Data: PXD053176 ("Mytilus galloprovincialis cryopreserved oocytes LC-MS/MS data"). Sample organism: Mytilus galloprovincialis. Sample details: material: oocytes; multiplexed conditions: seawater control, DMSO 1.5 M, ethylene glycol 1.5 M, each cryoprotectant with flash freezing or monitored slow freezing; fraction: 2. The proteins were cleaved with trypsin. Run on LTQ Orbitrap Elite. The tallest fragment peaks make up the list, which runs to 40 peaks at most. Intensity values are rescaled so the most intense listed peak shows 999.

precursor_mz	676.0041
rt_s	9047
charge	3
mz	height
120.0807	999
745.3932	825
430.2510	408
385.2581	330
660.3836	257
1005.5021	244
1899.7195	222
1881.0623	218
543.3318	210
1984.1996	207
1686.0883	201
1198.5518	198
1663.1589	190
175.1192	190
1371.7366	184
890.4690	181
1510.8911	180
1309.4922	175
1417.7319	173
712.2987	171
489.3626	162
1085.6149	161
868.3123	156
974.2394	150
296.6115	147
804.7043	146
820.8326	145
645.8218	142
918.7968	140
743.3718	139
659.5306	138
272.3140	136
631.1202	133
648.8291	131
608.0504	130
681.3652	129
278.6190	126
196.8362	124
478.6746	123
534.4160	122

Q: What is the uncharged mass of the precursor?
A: Computed: 2024.990 Da. Method: (m/z − 1.00728) × 3.

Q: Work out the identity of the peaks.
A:
175.12: y1 +R
385.26: y3 +PL
660.38: y5 +FQ
890.47: y7 +TE
1005.50: y8 +D
430.25: b2 +[+229.1629]-EA
543.33: b3 +L
745.39: b5 +SD
120.08: F immonium

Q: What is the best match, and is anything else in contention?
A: [+229.1629]-EALSDFEDTEFQPLR [near certain, 99%]

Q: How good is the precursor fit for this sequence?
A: The calculated value is m/z 676.0037, and the resulting error is +0.5 ppm.